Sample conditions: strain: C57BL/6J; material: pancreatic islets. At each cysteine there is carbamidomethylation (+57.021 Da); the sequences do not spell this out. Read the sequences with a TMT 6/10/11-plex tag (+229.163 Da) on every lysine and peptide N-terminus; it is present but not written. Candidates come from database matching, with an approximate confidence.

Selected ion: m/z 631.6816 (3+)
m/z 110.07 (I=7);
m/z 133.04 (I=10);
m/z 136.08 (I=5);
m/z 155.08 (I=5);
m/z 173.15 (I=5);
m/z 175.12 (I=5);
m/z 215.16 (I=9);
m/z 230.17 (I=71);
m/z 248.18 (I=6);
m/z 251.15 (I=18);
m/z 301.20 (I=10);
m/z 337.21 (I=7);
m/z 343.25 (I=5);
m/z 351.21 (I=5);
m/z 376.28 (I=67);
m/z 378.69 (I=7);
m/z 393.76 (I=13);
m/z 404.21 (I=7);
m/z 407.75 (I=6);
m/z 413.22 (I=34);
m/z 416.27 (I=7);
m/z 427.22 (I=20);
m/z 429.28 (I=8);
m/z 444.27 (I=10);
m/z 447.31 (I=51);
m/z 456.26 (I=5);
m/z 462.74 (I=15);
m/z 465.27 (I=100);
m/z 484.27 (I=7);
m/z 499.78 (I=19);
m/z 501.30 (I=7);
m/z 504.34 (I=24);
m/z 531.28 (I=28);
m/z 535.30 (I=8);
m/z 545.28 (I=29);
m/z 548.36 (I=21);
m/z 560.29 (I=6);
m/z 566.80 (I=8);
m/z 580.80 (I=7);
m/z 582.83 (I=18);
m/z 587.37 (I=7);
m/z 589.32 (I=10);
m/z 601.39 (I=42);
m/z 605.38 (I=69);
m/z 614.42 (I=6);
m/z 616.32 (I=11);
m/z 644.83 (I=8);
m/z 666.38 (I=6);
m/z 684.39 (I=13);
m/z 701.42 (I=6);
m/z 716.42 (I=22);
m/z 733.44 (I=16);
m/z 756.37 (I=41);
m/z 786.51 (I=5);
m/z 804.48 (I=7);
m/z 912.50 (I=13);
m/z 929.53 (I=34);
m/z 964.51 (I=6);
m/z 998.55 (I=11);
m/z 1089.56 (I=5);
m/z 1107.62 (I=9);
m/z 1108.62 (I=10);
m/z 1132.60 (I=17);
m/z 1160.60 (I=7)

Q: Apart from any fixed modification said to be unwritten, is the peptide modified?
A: Yes. To report: deamidation on N2.

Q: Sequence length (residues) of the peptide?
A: 13 residues.

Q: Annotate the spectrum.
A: {"immonium C(cam)": 133.04, "whole tag": 230.17, "b(2)^2+": 251.15, "b(4)^2+": 351.21, "y(1)": 376.28, "b(5)^2+": 407.75, "y(2)": 447.31, "b(6)-18^2+": 456.26, "b(6)^2+": 465.27, "b(2)-17": 484.27, "b(2)": 501.30, "b(7)^2+": 545.28, "y(3)": 548.36, "b(8)^2+": 580.80, "y(4)-18": 587.37, "y(4)": 605.38, "b(9)^2+": 644.83, "b(4)-17": 684.39, "b(4)": 701.42, "y(5)-17": 716.42, "y(5)": 733.44, "y(6)": 804.48, "b(6)-17": 912.50, "b(6)": 929.53, "y(7)": 964.51, "b(7)": 1089.56, "a(8)": 1132.60, "b(8)": 1160.60}

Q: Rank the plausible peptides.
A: RN(deam)VTLDCAQGTAK
Confidence: 0.99
Other possibilities: nothing close

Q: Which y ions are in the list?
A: y1, y2, y3, y4, y5, y6 and y7.

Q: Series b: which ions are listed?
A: b2, b4, b5, b6, b7, b8 and b9.

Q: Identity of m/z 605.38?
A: The peak at m/z 605.38 is the ion y(4), which here means the last 4 residues (GTAK), charge 1+.